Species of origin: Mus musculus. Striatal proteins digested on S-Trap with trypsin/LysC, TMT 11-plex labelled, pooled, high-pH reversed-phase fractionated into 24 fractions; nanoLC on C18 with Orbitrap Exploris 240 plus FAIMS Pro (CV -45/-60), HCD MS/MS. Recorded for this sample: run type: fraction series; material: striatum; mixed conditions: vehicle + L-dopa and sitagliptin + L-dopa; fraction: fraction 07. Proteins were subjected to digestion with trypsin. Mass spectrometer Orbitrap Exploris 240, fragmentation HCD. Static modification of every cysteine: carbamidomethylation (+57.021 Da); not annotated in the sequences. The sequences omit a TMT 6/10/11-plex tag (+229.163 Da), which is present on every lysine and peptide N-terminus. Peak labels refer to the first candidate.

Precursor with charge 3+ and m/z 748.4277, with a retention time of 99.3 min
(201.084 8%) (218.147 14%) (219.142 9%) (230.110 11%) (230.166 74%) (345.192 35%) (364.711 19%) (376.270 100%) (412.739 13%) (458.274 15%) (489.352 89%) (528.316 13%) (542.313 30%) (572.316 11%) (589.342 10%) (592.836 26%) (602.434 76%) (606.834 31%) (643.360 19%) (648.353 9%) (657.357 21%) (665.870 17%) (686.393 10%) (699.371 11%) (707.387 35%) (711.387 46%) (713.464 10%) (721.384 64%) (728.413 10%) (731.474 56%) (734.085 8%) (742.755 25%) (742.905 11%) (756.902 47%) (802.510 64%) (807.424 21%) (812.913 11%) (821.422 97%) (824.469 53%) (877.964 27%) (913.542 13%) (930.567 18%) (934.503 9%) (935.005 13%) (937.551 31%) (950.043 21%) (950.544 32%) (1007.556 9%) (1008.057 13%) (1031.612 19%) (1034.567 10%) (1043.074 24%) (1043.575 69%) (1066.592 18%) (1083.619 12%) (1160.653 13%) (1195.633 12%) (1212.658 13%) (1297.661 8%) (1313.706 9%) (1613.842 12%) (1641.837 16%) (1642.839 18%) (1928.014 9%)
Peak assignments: 376.270: y1+ +K; 489.352: y2+ +L; 602.434: y3+ +L; 731.474: y4+ +E; 802.510: y5+ +A; 930.567: y6+ +Q; 1031.612: y7+ +T; 1160.653: y8+ +E; 950.043: y14++; 345.192: b1+ +D; 458.274: b2+ +I; 572.316: b3+ +N; 728.413: b4+ +R; 364.711: b4++; 1083.619: b7+ +LLE; 542.313: b7++; 1212.658: b8+ +E; 606.834: b8++; 1313.706: b9+ +T; 657.357: b9++; 721.384: b10++ +Q; 756.902: b11++ +A; 1641.837: b12+ +E; 821.422: b12++; 877.964: b13++ +L; 934.503: b14++ +L; 713.464: y4-H2O+; 913.542: y6-NH3+; 711.387: b4-NH3+; 824.469: b5-NH3+; 412.739: b5-NH3++; 937.551: b6-NH3+; 1066.592: b7-NH3+; 1195.633: b8-NH3+; 648.353: b9-H2O++; 812.913: b12-NH3++; 1613.842: a12+; 742.755: parent-NH3+++; 201.084: internal AE; 230.110: internal TQ; 230.166: cleaved tag; 935.005: b14++ iso1; 950.544: y14++ iso1; 1642.839: b12+ iso1
Best match: DINRLLEETQAELLK (prob. 99%)
Modifications: only the fixed ones
Theoretical neutral mass: 2242.2938 Da
Explained intensity: 79%
Backbone bonds with an ion: 12 of 14
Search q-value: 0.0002
Source protein: SRC kinase signaling inhibitor 1 (Srcin1, Q9QWI6)
Location: 996-1010
Neutral mass: 2242.261 Da
Residues the ladder does not order: L5-E7